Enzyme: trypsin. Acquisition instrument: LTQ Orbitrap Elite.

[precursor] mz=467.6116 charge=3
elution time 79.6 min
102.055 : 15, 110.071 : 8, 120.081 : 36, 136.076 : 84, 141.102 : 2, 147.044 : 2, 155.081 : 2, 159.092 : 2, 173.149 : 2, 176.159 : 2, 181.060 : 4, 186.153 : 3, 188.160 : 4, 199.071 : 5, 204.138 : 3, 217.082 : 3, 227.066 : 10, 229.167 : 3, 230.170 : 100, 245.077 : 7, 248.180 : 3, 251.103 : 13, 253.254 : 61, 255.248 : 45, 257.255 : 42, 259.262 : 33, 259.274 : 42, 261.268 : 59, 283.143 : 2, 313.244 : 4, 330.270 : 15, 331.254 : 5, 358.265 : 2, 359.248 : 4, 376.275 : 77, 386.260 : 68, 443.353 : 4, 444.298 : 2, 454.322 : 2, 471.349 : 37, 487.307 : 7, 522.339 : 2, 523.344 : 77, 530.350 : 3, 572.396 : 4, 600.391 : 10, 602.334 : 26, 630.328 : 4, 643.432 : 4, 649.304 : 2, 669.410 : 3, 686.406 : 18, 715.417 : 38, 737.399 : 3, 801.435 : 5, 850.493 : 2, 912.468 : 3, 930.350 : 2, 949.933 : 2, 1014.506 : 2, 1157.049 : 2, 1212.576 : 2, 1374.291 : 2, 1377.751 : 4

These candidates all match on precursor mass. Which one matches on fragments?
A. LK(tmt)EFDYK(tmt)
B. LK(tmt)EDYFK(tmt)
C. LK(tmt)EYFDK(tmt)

B - LK(tmt)EDYFK(tmt). A count of matched b and y ions gives 4 for A, 7 for B and 4 for C.

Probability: 99%
Peaks accounted for: 102.055 (immonium E), 120.081 (immonium F), 136.076 (immonium Y), 230.170 (intact tag), 358.265 (y1-H2O), 359.248 (y1-NH3), 376.275 (y1), 443.353 (a2), 454.322 (b2-NH3), 471.349 (b2), 523.344 (y2), 572.396 (a3), 600.391 (b3), 602.334 (internal-K(tmt)ED), 686.406 (y3), 715.417 (b4), 801.435 (y4), 912.468 (y5-H2O)